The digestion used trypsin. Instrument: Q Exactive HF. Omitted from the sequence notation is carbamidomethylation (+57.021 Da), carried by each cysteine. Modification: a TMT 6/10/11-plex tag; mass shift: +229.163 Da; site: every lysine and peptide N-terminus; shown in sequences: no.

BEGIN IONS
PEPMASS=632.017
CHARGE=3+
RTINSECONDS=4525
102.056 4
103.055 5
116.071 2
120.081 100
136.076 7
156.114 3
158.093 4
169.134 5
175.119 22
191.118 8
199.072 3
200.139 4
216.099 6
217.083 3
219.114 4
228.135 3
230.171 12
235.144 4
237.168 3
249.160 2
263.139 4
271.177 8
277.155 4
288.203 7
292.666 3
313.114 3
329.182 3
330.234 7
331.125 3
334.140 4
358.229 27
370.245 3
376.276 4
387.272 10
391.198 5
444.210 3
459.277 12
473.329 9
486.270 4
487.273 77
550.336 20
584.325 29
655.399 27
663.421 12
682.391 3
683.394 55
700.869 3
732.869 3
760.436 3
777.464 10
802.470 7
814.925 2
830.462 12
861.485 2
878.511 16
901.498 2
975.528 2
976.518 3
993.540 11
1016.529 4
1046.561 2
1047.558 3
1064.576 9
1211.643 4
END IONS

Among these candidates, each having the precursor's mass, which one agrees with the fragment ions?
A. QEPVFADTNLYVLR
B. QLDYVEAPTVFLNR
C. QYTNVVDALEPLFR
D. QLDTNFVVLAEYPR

QEPVFADTNLYVLR, candidate A. Per candidate, the matched b and y ions number 17 for A, 3 for B, 2 for C and 3 for D.

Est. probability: 99%
Peaks accounted for: y1 175.119 | y2 288.203 | y3 387.272 | y4 550.336 | y5 663.421 | y6 777.464 | y7 878.511 | y8 993.540 | y9 1064.576 | y10 1211.643 | b1 358.229 | b2 487.273 | b3 584.325 | b4 683.394 | b5 830.462 | b6 901.498 | b7 1016.529 | y1-NH3 158.093 | y2-NH3 271.177 | y3-NH3 370.245 | y6-NH3 760.436 | y7-NH3 861.485 | y8-H2O 975.528 | y8-NH3 976.518 | y9-H2O 1046.561 | y9-NH3 1047.558 | a1 330.234 | a2 459.277 | a4 655.399 | a5 802.470 | internal-FA-CO 191.118 | internal-DT-H2O 199.072 | internal-NL-CO 200.139 | internal-TN 216.099 | internal-DT 217.083 | internal-FA 219.114 | internal-NL 228.135 | internal-YV-CO 235.144 | internal-LY-CO 249.160 | internal-YV 263.139 | internal-LY 277.155 | internal-DTN-H2O 313.114 | internal-TNL 329.182 | internal-DTN 331.125 | internal-FAD 334.140 | internal-NLY 391.198 | internal-DTNL 444.210 | imm. E 102.056 | imm. F 120.081 | imm. Y 136.076 | tag ion 230.171